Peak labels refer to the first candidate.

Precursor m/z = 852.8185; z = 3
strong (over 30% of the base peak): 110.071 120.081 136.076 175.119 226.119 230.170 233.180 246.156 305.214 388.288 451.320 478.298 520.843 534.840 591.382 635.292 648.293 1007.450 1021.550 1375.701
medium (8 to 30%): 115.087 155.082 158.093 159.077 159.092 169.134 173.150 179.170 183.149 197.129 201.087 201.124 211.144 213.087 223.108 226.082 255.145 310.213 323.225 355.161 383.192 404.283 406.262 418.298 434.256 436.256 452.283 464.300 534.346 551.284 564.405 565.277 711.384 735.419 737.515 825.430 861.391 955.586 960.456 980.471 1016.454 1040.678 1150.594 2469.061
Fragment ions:
y1 +R: 175.119
y5: 565.277
y7 +LF: 825.430
y9 +PV: 1021.550
y10 +E: 1150.594
y12 +PQ: 1375.701
b1 +(+304.21)-K(+304.21): 737.515
b3 +MS: 955.586
b3(2+): 478.298
b4(2+) +I: 534.840
b5(2+) +I: 591.382
y1-NH3: 158.093
internal-PVL: 310.213
internal-PQE: 355.161
internal-PQEPV: 551.284
imm. F: 120.081
whole tag: 305.214
Peptide: (+304.21)-K(+304.21)MSIIPQEPVLFTGTMR (99%)
Error: -5.0 ppm
Matched intensity: 35%
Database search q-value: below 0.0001
Source protein: ATP-binding cassette sub-family C member 4 (ABCC4, O15439)
Species: Homo sapiens
Order not shown by the fragments: M2-S3, P6-Q7, P9-V10, L11-F12, T13-M16

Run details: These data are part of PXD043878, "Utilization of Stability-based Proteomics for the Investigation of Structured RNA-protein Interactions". The sample was taken from Homo sapiens. Sample details: strain: LNCaP; material: nuclear lysate. Proteolysis: trypsin. The measurements used Orbitrap Exploris 480 as the mass spectrometer and HCD for fragmentation.